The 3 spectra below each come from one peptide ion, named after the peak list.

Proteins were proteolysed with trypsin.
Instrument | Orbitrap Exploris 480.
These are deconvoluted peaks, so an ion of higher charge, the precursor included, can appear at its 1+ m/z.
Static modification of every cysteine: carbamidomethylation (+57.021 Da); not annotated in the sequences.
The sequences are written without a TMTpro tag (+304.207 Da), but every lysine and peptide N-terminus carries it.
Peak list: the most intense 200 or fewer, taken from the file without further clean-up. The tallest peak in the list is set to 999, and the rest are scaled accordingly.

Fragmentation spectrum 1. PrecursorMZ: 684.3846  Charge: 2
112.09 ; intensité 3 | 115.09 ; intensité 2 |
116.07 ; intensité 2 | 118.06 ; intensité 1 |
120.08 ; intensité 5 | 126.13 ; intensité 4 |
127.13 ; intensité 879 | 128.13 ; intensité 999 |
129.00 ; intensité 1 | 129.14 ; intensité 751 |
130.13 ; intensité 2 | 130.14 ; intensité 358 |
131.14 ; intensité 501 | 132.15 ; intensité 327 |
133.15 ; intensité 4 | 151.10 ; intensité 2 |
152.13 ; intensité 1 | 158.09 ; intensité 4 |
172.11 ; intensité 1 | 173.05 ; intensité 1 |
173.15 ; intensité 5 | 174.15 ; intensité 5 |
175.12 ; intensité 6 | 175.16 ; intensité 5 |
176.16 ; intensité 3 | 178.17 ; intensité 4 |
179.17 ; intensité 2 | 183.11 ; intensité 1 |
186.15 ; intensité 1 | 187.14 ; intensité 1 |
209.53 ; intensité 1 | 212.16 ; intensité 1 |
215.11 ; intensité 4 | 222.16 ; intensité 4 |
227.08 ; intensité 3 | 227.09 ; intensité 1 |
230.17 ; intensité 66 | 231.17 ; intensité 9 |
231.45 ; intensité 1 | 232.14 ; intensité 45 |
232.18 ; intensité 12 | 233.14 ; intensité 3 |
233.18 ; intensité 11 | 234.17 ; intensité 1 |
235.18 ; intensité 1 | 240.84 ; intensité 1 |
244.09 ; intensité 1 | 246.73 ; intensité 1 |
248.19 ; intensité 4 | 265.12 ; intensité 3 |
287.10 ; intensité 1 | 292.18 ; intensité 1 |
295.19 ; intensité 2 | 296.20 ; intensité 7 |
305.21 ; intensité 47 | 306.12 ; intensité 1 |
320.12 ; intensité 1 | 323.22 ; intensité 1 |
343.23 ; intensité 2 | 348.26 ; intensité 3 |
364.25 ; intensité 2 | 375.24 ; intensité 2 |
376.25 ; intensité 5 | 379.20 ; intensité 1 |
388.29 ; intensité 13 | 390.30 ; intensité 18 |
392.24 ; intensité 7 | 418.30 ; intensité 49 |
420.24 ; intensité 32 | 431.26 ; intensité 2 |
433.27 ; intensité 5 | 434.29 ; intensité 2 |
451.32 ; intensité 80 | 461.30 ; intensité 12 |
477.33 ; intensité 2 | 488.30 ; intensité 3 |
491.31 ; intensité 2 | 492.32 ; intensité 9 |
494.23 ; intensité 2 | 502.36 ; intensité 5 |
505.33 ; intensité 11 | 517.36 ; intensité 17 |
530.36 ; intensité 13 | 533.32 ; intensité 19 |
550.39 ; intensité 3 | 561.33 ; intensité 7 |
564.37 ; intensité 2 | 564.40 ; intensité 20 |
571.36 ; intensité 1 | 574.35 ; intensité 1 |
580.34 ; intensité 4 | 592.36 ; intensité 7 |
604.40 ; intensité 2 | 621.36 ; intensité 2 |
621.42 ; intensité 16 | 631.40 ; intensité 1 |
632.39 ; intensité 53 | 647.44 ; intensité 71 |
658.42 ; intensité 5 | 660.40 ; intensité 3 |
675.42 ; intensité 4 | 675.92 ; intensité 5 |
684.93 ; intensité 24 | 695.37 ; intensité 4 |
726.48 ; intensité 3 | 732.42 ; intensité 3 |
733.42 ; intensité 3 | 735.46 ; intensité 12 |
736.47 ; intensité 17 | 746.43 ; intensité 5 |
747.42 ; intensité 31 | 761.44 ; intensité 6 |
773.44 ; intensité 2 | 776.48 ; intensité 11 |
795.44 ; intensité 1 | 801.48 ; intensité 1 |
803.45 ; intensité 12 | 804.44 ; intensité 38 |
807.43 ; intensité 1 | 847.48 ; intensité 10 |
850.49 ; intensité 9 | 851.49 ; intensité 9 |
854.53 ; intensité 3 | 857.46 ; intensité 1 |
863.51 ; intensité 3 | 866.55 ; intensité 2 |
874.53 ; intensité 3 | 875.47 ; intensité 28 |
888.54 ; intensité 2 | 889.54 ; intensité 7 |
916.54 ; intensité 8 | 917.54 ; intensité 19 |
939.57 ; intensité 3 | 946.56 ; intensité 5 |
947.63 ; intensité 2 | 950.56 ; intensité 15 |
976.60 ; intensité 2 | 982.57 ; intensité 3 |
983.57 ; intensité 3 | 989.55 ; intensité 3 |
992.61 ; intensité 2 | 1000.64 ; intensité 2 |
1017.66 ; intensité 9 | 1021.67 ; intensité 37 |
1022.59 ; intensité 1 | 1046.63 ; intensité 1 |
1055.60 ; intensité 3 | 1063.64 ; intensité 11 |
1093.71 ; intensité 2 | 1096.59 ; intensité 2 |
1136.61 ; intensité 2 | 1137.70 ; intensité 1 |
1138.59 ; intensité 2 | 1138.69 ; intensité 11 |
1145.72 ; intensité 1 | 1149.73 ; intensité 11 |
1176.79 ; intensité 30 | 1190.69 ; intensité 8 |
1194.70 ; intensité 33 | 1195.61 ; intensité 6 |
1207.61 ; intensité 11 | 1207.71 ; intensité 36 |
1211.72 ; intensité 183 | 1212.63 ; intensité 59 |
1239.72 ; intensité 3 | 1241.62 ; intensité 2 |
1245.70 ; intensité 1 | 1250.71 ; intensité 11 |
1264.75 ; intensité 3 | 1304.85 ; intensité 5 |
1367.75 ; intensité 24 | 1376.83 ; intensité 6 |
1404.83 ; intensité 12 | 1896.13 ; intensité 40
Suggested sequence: QQVTLFDGR, 0.90
Peaks accounted for: 128.13 [reporter]; 127.13 [reporter]; 129.14 [reporter]; 131.14 [reporter]; 130.14 [reporter]; 132.15 [reporter]; 305.21 [whole tag]; 232.14 [y2]; 1367.75 [precursor]; 561.33 [b2]; 175.12 [y1]; 761.44 [b4]; 433.27 [b1]; 120.08 [F immonium]; 215.11 [y2-NH3]; 126.13 [reporter]; 158.09 [y1-NH3]; 133.15 [reporter]; 874.53 [b5]; 660.40 [b3]; 112.09 [R-NH3 immonium]; 233.14 [y2 M+1]; 130.13 [reporter]; 494.23 [y4]; 807.43 [y7]

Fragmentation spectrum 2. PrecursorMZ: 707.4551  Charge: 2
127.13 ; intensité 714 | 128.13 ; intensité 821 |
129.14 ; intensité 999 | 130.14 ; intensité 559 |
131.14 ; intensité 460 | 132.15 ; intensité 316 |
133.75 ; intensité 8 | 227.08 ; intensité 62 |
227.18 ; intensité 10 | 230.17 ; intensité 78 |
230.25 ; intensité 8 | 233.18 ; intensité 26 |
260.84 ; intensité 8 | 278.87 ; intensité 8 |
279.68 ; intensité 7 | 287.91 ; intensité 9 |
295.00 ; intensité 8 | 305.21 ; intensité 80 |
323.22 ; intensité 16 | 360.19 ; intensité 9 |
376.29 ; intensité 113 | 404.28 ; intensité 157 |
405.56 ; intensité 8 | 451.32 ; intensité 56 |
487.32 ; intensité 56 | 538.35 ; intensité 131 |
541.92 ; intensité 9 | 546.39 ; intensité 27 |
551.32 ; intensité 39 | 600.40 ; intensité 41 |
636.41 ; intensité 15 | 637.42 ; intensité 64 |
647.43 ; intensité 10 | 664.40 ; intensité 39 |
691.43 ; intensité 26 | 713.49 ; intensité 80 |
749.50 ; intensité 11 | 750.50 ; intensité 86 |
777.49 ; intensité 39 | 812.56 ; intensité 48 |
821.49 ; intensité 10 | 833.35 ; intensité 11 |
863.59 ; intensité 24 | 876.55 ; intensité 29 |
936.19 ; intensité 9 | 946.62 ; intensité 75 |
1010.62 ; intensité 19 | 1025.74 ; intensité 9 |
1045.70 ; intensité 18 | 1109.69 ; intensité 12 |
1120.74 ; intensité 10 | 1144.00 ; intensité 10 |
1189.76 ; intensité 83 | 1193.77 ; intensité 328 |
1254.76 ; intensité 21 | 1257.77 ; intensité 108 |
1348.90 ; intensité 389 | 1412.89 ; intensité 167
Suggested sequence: VM(ox)ILVSK, 0.99
Peaks accounted for: 129.14 [reporter]; 128.13 [reporter]; 127.13 [reporter]; 130.14 [reporter]; 131.14 [reporter]; 132.15 [reporter]; 404.28 [b1]; 538.35 [y2]; 376.29 [a1]; 750.50 [y4]; 713.49 [b4-CH4SO]; 305.21 [whole tag]; 946.62 [y6-CH4SO]; 637.42 [y3]; 487.32 [b2-CH4SO]; 451.32 [y1]; 812.56 [b5-CH4SO]; 600.40 [b3-CH4SO]; 551.32 [b2]; 777.49 [b4]; 664.40 [b3]; 876.55 [b5]; 863.59 [y5]; 1010.62 [y6]; 636.41 [a3]

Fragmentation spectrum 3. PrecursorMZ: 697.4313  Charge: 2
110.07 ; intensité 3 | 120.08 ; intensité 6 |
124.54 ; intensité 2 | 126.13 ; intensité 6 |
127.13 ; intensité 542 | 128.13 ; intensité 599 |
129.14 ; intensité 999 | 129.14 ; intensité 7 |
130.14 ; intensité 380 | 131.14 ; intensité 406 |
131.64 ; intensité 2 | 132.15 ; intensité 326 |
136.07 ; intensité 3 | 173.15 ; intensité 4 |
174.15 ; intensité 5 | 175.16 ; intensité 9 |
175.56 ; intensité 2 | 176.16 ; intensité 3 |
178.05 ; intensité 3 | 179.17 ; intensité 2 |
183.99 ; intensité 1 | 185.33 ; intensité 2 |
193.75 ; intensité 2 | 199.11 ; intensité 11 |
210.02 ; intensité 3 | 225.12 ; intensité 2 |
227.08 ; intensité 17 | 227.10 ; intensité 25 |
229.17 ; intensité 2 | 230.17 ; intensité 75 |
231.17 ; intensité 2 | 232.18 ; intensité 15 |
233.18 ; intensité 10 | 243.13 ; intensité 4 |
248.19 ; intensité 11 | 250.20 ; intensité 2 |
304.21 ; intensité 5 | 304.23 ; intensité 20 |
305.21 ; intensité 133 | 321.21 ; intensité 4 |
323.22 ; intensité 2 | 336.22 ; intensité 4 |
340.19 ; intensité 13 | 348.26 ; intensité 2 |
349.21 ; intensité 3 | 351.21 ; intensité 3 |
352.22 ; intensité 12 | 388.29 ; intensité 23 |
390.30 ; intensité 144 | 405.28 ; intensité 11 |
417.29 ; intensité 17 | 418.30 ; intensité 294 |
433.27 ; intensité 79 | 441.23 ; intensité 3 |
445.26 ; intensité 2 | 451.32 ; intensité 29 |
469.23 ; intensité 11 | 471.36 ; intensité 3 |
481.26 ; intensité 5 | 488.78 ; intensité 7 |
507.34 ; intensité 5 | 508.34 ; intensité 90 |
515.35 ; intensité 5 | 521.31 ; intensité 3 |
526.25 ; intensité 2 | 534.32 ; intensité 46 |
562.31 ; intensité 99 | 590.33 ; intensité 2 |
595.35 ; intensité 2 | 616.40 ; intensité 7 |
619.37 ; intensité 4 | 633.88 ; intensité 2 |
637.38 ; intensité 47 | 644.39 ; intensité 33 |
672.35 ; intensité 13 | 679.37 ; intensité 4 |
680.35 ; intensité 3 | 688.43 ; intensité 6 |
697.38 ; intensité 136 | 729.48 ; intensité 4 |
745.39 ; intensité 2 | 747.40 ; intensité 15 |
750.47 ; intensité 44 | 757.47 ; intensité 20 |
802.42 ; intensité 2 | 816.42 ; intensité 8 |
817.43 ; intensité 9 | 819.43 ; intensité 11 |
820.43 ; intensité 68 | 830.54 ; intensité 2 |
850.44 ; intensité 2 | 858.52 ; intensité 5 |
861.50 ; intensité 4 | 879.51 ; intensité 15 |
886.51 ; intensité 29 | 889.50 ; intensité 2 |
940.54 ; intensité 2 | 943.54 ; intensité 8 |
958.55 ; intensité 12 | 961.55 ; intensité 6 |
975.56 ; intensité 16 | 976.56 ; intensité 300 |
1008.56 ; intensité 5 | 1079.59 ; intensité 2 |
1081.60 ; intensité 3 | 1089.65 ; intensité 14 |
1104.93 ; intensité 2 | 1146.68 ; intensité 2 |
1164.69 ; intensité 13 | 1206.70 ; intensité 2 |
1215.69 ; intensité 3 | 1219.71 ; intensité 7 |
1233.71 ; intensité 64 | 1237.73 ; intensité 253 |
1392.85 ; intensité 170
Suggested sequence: LPELEGK, 0.99
Peaks accounted for: 129.14 [reporter]; 128.13 [reporter]; 127.13 [reporter]; 131.14 [reporter]; 130.14 [reporter]; 132.15 [reporter]; 976.56 [y6]; 418.30 [b1]; 390.30 [a1]; 305.21 [whole tag]; 508.34 [y2]; 637.38 [y3]; 750.47 [y4]; 644.39 [b3]; 451.32 [y1]; 886.51 [b5]; 227.10 [int PE]; 757.47 [b4]; 879.51 [y5]; 340.19 [int PEL]; 958.55 [y6-H2O]; 469.23 [int PELE]; 199.11 [int PE-CO]; 943.54 [b6]; 488.78 [y6^2+]; 129.14 [reporter]; 616.40 [a3]; 688.43 [precursor-H2O^2+]; 126.13 [reporter]; 858.52 [a5]; 515.35 [b2]; 729.48 [a4]; 619.37 [y3-H2O]; 243.13 [int EL]; 861.50 [y5-H2O]; 526.25 [int PELEG]; 225.12 [int EL-H2O]